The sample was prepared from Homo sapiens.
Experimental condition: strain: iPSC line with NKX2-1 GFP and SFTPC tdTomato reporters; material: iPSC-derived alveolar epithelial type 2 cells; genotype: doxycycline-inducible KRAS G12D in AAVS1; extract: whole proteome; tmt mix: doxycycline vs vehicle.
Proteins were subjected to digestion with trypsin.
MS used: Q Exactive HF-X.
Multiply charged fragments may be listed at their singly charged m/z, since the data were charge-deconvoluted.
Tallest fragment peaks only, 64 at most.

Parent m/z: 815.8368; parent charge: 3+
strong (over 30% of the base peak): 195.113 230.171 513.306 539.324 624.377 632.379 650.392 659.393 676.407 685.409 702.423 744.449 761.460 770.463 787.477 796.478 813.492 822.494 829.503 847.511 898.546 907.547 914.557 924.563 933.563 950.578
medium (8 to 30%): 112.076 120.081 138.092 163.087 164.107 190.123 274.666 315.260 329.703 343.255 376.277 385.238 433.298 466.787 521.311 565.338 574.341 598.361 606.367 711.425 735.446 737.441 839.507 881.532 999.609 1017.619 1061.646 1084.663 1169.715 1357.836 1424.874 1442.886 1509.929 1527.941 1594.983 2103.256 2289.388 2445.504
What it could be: {"(+229.16)-LPIPRPGEVLGLVGTNGIGK(+229.16)": 0.75, "other": 0.25}
Observed mass: 2444.489 Da
Explained peaks: 230.17 = tag ion, 2445.50 = precursor, 343.26 = b1, 2103.26 = y19, 433.30 = y2, 315.26 = a1, 376.28 = y1